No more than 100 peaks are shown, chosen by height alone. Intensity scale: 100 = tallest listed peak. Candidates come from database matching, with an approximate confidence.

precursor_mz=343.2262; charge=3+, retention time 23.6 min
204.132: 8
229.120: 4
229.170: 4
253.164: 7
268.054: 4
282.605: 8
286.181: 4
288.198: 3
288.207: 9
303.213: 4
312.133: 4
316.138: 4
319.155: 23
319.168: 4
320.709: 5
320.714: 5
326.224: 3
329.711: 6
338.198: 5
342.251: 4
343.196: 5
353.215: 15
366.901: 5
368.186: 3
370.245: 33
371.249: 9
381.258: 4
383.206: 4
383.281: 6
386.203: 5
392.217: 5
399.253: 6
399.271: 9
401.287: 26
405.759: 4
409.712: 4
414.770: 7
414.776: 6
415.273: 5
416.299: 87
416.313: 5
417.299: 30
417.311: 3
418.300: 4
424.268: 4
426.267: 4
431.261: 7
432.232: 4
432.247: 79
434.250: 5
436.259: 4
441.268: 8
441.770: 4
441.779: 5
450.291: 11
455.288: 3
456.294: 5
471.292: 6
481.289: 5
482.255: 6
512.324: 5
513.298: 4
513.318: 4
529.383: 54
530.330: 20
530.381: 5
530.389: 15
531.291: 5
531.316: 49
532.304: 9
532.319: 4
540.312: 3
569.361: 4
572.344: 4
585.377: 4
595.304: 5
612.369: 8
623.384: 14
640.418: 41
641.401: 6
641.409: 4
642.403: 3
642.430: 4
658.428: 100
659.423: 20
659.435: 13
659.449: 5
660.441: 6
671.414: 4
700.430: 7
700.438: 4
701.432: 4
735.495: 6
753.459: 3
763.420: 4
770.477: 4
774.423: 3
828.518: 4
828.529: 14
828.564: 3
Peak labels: 303.213 = y2 | 416.299 = y3 | 529.383 = y4 | 658.428 = y5 | 329.711 = y5^2 | 828.529 = y7 | 414.770 = y7^2 | 450.291 = y8^2 | 370.245 = b4 | 612.369 = b6 | 399.271 = y3-17 | 640.418 = y5-18 | 641.401 = y5-17 | 320.709 = y5-18^2 | 405.759 = y7-18^2 | 441.779 = y8-17^2 | 353.215 = b4-17 | 482.255 = b5-17 | 229.170 = a3 | 342.251 = a4 | 371.249 = b4 isotope | 415.273 = y7^2 isotope | 417.299 = y3 isotope | 418.300 = y3 2nd isotope | 530.389 = y4 isotope | 642.403 = y5-17 isotope | 659.435 = y5 isotope | 660.441 = y5 2nd isotope
Top hit: KAGIEILRK
Probability: 0.99
Other candidates: none in contention
Modifications: none
Formula: C46H86N14O12
Calculated monoisotopic mass: 1026.6550 Da
Mass error: +1.8 ppm
Cleavages seen: 6 of 8
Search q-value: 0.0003
Precursor neutral mass: 1026.657 Da
Residues the ladder does not order: G3-I4, R8-K9

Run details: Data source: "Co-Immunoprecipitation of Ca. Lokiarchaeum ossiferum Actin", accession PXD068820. The sample analysed here came from Candidatus Lokiarchaeum ossiferum. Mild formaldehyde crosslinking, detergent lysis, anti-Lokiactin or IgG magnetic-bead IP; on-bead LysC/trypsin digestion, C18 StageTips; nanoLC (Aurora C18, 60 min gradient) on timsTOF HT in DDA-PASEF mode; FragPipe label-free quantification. Conditions of this sample: material: formaldehyde-crosslinked cell lysate; treatment: IgG beads (control); extract: immunoprecipitation, on-bead digest. Proteolysis: trypsin. The peptides were measured on timsTOF HT.